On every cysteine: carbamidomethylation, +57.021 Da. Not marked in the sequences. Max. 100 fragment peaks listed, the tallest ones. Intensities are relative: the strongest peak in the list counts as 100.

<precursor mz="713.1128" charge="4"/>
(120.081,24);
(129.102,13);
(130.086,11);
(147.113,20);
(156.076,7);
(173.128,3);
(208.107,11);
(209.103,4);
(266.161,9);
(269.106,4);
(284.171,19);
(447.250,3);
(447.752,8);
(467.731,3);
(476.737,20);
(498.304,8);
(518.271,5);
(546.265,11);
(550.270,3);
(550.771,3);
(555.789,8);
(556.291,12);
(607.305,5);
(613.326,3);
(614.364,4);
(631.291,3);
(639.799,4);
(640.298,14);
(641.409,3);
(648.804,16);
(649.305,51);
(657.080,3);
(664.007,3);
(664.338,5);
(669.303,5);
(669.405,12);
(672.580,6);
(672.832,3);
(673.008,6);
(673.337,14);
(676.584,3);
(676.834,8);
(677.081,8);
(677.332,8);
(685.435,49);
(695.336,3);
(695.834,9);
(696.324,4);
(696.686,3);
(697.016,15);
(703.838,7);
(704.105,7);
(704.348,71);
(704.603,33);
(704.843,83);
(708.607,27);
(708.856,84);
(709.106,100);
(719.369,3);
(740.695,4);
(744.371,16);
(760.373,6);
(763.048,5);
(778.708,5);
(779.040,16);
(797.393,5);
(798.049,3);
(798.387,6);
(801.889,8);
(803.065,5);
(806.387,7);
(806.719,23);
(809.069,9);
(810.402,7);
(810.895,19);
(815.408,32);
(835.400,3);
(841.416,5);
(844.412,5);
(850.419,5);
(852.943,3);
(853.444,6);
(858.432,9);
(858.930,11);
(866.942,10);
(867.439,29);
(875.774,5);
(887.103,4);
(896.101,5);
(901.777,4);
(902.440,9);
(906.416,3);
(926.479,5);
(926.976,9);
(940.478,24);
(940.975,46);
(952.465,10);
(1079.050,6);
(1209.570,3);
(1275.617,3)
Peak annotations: [(147.113, "y1"), (284.171, "y2"), (498.304, "y4"), (613.326, "y5"), (744.371, "y6"), (815.408, "y7"), (952.465, "y8"), (476.737, "y8++"), (550.270, "y9++"), (719.369, "y20+++"), (763.048, "y21+++"), (901.777, "b25+++"), (129.102, "y1-H2O"), (130.086, "y1-NH3"), (266.161, "y2-H2O"), (797.393, "y7-H2O"), (798.387, "y7-NH3"), (467.731, "y8-H2O++"), (208.107, "b2-H2O"), (546.265, "b5-NH3"), (906.416, "b9-NH3"), (760.373, "b15-NH3++"), (810.402, "b16-H2O++"), (810.895, "b16-NH3++"), (866.942, "b17-H2O++"), (867.439, "b17-NH3++"), (940.478, "b18-H2O++"), (940.975, "b18-NH3++"), (708.607, "p-H2O++++"), (708.856, "p-NH3++++"), (120.081, "imm. F"), (550.771, "y9++ isotope"), (709.106, "p-NH3++++ isotope")]
Top hit: QPSLHMSAAAASRDITLFHAMDTLHK, probability 0.90
PTMs: none | Calculated mass: 2848.4113 Da | Intensity explained: 46% | Bonds covered: 10 of 25 | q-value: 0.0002 | Protein match: Metastasis-associated protein MTA3 (LOC113504993, A0A7E5WRR6) | Position in protein: 255-280 | Species: Trichoplusia ni | Order taken from the database: Q1-H5, S7-L17, T23-L24

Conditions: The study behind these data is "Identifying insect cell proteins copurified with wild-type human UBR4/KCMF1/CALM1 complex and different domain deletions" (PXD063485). Origin (species): Trichoplusia ni. Recorded for this sample: strain: High Five cells; material: purified recombinant human UBR4/KCMF1/CALM1 complex with copurified insect proteins; extract: HisTrap affinity and size-exclusion purification. Proteolytic enzyme: trypsin. Spectra were recorded on Orbitrap Exploris 480 using HCD fragmentation.